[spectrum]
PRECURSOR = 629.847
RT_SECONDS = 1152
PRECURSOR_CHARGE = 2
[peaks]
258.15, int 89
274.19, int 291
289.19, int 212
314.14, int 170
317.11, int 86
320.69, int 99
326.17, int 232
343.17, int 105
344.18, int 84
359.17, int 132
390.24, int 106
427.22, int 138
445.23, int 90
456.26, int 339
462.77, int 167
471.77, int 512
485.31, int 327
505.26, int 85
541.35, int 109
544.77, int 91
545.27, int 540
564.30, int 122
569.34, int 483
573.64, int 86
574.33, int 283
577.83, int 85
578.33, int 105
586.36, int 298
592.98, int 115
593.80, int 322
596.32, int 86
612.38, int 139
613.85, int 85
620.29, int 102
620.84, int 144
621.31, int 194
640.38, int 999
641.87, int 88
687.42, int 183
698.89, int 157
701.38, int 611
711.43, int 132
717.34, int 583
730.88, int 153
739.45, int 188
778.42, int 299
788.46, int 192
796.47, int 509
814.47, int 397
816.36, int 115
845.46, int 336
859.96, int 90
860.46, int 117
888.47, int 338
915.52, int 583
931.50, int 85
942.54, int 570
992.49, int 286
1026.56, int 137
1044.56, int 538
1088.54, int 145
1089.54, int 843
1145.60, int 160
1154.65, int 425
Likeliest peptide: LTETLDTPVAAK
Assignment confidence: high, 99%
Other possibilities: none found
Modifications: none
Explained intensity: 27%
Cleavages seen: 8 of 11
Source protein: Phosphate/phosphite/phosphonate ABC transporter substrate-binding protein (MXAN_4560, Q1D3P5)
Observed mass: 1257.679 Da
Identified fragments: {"289.19": "y3", "314.14": "internal DTP", "326.17": "b3-H2O", "344.18": "b3", "427.22": "b4-H2O", "445.23": "b4", "485.31": "y5", "564.30": "y11-H2O++", "586.36": "y6", "620.84": "precursor-H2O++", "701.38": "y7", "814.47": "y8", "915.52": "y9", "1026.56": "y10-H2O", "1044.56": "y10", "1145.60": "y11"}

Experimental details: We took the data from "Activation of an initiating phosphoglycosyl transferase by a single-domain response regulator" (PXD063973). Species of origin: Myxococcus xanthus DK 1622. Recorded for this sample: strain: DK1622 background; material: cells. The protease used was trypsin. MS/MS on Orbitrap Exploris 480, fragmentation by HCD.